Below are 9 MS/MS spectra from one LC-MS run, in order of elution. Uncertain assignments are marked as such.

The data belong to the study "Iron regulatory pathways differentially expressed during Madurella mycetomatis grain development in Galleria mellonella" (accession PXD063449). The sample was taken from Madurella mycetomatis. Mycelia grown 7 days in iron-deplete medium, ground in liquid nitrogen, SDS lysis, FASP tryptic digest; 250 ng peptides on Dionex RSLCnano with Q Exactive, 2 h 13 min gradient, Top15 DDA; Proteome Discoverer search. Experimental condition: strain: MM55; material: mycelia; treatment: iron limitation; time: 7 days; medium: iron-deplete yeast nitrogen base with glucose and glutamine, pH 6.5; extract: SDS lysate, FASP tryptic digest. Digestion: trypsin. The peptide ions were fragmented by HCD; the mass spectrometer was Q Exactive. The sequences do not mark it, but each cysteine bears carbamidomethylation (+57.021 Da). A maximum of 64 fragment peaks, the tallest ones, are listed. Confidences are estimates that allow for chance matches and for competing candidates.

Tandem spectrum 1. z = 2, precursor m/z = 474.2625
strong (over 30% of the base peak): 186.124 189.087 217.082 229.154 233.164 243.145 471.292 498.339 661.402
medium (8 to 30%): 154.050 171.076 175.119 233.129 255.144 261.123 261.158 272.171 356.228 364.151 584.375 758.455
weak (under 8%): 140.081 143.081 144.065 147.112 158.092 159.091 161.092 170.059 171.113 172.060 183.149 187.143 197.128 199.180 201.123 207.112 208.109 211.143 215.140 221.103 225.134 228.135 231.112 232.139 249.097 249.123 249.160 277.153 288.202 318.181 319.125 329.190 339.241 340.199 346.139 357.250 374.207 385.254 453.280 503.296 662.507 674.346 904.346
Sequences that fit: {"SEFIGGKPL": "98%"}
Precursor mass error: -2.0 ppm
Share of listed intensity explained: 48%
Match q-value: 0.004
Stretches of unproven order: S1-E2, P8-L9
Peak assignments:
ion	m/z
y2 +PL	229.154
y3 +K	357.250
y5 +GG	471.292
y6 +I	584.375
b2 +SE	217.082
b3 +F	364.151
y2-H2O	211.143
y3-H2O	339.241
b3-H2O	346.139
a2	189.087
int. IGG	228.135
int. GGK	243.145
int. FIG	318.181
int. GGKP	340.199
int. IGGK	356.228

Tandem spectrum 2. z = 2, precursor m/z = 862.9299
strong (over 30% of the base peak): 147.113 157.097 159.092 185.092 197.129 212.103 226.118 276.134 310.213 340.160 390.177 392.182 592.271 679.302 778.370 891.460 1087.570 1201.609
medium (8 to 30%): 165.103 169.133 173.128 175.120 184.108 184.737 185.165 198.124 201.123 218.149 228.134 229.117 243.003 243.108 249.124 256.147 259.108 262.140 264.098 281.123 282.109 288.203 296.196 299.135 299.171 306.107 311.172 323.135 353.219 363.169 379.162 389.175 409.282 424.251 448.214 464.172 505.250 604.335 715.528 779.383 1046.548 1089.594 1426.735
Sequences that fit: {"SPNPQNPVIVSSGWDK": "99%"}
Precursor mass error: -4.5 ppm
Share of listed intensity explained: 48%
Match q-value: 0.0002
Stretches of unproven order: S1-P2, P4-Q5, P7-V8
Peak assignments:
ion	m/z
y1 +K	147.113
y2 +D	262.140
y3 +W	448.214
y4 +G	505.250
y5 +S	592.271
y6 +S	679.302
y7 +V	778.370
y8 +I	891.460
y10 +PV	1087.570
y11 +N	1201.609
y13 +PQ	1426.735
b2 +SP	185.092
b3 +N	299.135
b10	1046.548
b3-H2O	281.123
b3-NH3	282.109
b4-NH3	379.162
a2	157.097
int. PVI	310.213
int. NPV	311.172
int. NPQ	340.160
int. PVIV	409.282
W immonium	159.092

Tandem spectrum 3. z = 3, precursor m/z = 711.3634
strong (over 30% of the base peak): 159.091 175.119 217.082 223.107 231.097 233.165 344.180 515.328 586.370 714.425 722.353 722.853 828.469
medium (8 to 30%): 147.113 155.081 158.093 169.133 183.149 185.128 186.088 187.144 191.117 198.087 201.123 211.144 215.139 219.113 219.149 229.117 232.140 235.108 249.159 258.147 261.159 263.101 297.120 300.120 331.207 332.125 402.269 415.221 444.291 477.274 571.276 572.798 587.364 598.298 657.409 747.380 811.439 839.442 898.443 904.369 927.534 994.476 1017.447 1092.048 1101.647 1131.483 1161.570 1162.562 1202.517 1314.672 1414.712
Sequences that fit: {"SYWGHGDTINAVNGAAAIVGR with an M+3 precursor": "90%"}
Share of listed intensity explained: 34%
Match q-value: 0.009
Stretches of unproven order: S1-T8
Peak assignments:
ion	m/z
y1 +R	175.119
y2 +G	232.140
y3 +V	331.207
y4 +I	444.291
y5 +A	515.328
y6 +A	586.370
y7 +A	657.409
y8 +G	714.425
y9 +N	828.469
y10 +V	927.534
b8	904.369
b9 +I	1017.447
b10 +N	1131.483
b11 +A	1202.517
y1-NH3	158.093
y9-NH3	811.439
a2	223.107
W immonium	159.091

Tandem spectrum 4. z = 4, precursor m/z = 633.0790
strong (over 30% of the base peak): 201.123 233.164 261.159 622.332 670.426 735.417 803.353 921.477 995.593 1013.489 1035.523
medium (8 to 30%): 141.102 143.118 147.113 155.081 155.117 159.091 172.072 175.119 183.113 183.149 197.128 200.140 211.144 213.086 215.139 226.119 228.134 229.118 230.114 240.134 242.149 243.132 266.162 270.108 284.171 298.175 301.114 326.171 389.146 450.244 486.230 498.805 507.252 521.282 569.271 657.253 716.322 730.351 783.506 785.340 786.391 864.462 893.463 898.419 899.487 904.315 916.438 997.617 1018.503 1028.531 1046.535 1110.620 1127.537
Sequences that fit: {"IFLEKDATQIEINPLSETSDHK with an M+1 precursor": "90%"}
Share of listed intensity explained: 25%
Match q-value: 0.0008
Stretches of unproven order: I1-F2, L3-I12, E17-T18, S19-D20
Peak assignments:
ion	m/z
y1 +K	147.113
y2 +H	284.171
y4 +SD	486.230
y6 +ET	716.322
y7 +S	803.353
y8 +L	916.438
y9 +P	1013.489
y9^2	507.252
y10 +N	1127.537
b2 +IF	261.159
y2-H2O	266.162
y5-H2O	569.271
y7-H2O	785.340
y8-H2O	898.419
b9-H2O	1028.531
a2	233.164
int. PLS	298.175

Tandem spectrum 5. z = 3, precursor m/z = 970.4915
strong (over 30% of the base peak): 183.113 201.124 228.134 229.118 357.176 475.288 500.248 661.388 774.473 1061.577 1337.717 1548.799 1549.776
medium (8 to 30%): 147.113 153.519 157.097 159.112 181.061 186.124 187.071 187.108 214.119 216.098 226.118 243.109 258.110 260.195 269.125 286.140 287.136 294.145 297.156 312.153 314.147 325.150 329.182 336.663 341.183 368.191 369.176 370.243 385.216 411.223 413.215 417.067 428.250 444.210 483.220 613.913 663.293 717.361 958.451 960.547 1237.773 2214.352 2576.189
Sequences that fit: {"AGVEVSAQNVYDKPN[Deamidated]GAFTGEISVSQLK": "90%"}
Precursor mass error: +2.5 ppm
Share of listed intensity explained: 46%
Stretches of unproven order: A1-V3, V5-K13, P14-F18, G20-E21, S23-V24, S25-Q26
Peak assignments:
ion	m/z
y1 +K	147.113
y2 +L	260.195
y4 +SQ	475.288
y6 +SV	661.388
y7 +I	774.473
y9 +GE	960.547
y10 +T	1061.577
y15	1548.799
b3 +AGV	228.134
b4 +E	357.176
y3-H2O	370.243
y14-H2O^2	717.361
a4	329.182
int. SAQ-H2O	269.125
int. GVE	286.140
int. SAQ	287.136
int. AQN	314.147
int. DKP	341.183
int. AQNV	413.215
int. VSQL	428.250

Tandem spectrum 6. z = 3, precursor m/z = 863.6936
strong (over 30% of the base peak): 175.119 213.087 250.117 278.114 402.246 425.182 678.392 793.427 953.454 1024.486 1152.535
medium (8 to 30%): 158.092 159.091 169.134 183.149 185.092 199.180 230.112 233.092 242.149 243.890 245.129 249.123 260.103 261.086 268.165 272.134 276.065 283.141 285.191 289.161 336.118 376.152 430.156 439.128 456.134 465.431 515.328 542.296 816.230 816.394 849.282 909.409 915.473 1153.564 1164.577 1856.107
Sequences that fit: {"NYFPDYEGGDDYGAACDYILNR with an M+1 precursor": "99%"}
Share of listed intensity explained: 68%
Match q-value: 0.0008
Stretches of unproven order: N1-Y2, P4-Y12, G13-A14
Peak assignments:
ion	m/z
y1 +R	175.119
y2 +N	289.161
y3 +L	402.246
y4 +I	515.328
y5 +Y	678.392
y6 +D	793.427
y7 +C	953.454
y8 +A	1024.486
y10 +GA	1152.535
b2 +NY	278.114
b3 +F	425.182
y1-NH3	158.092
y2-NH3	272.134
b2-H2O	260.103
b2-NH3	261.086
a2	250.117
int. PD-CO	185.092
int. PD	213.087
int. FP	245.129
int. CD	276.065
int. DYG	336.118
int. PDY	376.152
int. CDY	439.128

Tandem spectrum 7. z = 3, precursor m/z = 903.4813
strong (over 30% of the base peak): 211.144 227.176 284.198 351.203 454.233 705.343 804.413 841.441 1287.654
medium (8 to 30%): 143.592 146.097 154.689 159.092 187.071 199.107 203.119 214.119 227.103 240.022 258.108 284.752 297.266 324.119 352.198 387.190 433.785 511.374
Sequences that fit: {"N[Deamidated]AALTVGNVLPLASVPEGTVVSNVEEK": "55%"}
Peak assignments:
ion	m/z
y6	705.343
y7 +V	804.413
y12	1287.654
b2 +N[Deamidated]A	187.071
b3 +A	258.108
b9	841.441
y3-H2O	387.190
b5-H2O	454.233
int. PE-CO	199.107
int. LP	211.144
int. NV	214.119
int. PE	227.103

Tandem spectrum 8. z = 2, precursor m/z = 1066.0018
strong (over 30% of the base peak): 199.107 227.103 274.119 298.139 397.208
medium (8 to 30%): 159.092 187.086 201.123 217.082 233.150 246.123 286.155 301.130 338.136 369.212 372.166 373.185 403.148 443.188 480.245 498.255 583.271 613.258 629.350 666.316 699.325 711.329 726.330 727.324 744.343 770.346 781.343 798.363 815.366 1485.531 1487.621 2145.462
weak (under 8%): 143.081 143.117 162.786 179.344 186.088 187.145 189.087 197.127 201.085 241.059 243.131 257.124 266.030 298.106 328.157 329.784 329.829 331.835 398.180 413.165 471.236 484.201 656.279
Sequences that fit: {"SWVWNAAADVSEGEPEAVTL": "90%"}
Precursor mass error: -0.7 ppm
Share of listed intensity explained: 49%
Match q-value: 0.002
Stretches of unproven order: S1-W2, W4-A6, A7-E14, P15-V18, T19-L20
Peak assignments:
ion	m/z
y2 +TL	233.150
y6	629.350
b2 +SW	274.119
b3 +V	373.185
b6 +WNA	744.343
b5-NH3	656.279
b6-H2O	726.330
b6-NH3	727.324
b7-NH3	798.363
a2	246.123
int. NAA	257.124
int. PEA	298.139
int. WNA	372.166
int. PEAV	397.208
int. SEGE	403.148
int. EGEP	413.165
int. VWNA	471.236
int. PEAVT	498.255
W immonium	159.092

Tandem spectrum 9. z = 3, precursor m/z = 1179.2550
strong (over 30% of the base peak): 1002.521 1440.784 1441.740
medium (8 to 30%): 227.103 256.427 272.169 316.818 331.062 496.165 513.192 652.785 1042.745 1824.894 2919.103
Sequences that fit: {"INPDSESIELVPDDANPSSIPELVQTISATEPR with an M+2 precursor": "55%"}
Peak assignments:
ion	m/z
y2 +PR	272.169
y9	1002.521
y13	1440.784
int. PDDAN	513.192